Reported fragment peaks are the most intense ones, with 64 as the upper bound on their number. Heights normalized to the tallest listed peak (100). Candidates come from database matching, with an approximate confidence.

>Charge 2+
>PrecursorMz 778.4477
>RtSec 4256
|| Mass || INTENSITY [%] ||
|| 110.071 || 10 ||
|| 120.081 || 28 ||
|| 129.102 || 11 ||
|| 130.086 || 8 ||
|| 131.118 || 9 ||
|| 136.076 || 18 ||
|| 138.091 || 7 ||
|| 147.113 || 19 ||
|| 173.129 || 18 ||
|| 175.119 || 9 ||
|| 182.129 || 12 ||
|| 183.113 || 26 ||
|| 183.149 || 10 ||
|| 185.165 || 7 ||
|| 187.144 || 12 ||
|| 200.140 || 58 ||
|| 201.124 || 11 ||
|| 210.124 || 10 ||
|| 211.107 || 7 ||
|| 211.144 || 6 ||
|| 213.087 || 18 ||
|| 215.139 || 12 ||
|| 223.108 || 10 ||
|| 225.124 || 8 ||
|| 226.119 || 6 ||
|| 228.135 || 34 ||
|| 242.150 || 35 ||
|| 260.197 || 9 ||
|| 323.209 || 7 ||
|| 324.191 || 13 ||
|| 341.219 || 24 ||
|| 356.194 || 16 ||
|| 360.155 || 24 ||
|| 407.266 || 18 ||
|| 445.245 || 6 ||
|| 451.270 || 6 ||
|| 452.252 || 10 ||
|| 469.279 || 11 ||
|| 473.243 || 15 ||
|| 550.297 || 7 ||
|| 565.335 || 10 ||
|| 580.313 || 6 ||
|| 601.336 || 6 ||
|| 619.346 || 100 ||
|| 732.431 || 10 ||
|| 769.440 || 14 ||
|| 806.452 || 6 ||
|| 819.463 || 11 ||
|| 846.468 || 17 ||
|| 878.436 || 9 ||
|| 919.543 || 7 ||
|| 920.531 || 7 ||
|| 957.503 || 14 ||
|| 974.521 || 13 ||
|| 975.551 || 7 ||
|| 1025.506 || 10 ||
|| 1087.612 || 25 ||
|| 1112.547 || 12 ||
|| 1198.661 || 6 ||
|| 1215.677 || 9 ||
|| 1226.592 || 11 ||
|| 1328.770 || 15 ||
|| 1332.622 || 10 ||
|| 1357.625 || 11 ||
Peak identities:
147.113  y1 +K
260.197  y2 +L
407.266  y3 +F
619.346  y5 +PD
732.431  y6 +I
846.468  y7 +N
974.521  y8 +Q
1087.612  y9 +L
1215.677  y10 +Q
1328.770  y11 +L
228.135  b2 +QV
341.219  b3 +L
469.279  b4 +Q
129.102  y1-H2O
130.086  y1-NH3
601.336  y5-H2O
957.503  y8-NH3
1198.661  y10-NH3
210.124  b2-H2O
211.107  b2-NH3
323.209  b3-H2O
324.191  b3-NH3
451.270  b4-H2O
452.252  b4-NH3
565.335  b5-NH3
806.452  b7-H2O
919.543  b8-H2O
920.531  b8-NH3
200.140  a2
769.440  prec-H2O²⁺
183.149  int. IP-CO
211.144  int. IP
213.087  int. PD
242.150  int. LQ
356.194  int. LQN
360.155  int. PDF
473.243  int. IPDF
120.081  immonium F
Best hit: QVLQLQNIPDFLK
Match confidence: near certain
Modifications: none
Calculated mass: 1554.8770 Da
Error: +2.5 ppm
Share of listed intensity explained: 71%
Observed mass: 1554.881 Da
Residues the ladder does not order: Q1-V2, P9-D10

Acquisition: The peptides come from proteins digested with trypsin. MS/MS fragmentation: HCD.